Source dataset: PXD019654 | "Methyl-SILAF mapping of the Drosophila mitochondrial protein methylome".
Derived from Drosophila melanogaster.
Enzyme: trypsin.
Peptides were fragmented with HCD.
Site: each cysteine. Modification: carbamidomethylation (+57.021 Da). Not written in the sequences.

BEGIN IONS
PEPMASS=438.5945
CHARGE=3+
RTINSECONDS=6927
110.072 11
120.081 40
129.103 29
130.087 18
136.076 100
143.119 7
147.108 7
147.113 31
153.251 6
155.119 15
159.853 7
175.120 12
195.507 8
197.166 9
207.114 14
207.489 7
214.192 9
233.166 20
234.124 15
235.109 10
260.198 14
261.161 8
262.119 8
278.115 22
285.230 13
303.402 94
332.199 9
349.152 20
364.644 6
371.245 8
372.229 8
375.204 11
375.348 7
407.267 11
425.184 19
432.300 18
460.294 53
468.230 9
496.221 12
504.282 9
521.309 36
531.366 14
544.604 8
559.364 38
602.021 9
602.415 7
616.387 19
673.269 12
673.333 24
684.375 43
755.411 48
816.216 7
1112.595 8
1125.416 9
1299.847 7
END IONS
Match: KIFAVAYNFIK
Probability: 99%
Elemental formula: C66H100N14O14; Mass error: +5.6 ppm; Backbone bonds with an ion: 7 of 10; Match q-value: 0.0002; Source protein: MICOS complex subunit (Mic26-27, Q9VEY5); Neutral mass: 1312.762 Da; Order not shown by the fragments: K1-A4
Peaks accounted for: 147.113: y1, 260.198: y2, 407.267: y3, 521.309: y4, 261.161: y4^2, 684.375: y5, 755.411: y6, 460.294: b4, 559.364: b5, 129.103: y1-H2O, 130.087: y1-NH3, 504.282: y4-NH3, 371.245: b3-H2O, 372.229: b3-NH3, 214.192: a2, 432.300: a4, 531.366: a5, 207.114: internal-AY-CO, 234.124: internal-NF-CO, 235.109: internal-AY, 262.119: internal-NF, 278.115: internal-YN, 332.199: internal-IFA, 349.152: internal-AYN, 375.204: internal-NFI, 425.184: internal-YNF, 496.221: internal-AYNF, 120.081: immonium F, 136.076: immonium Y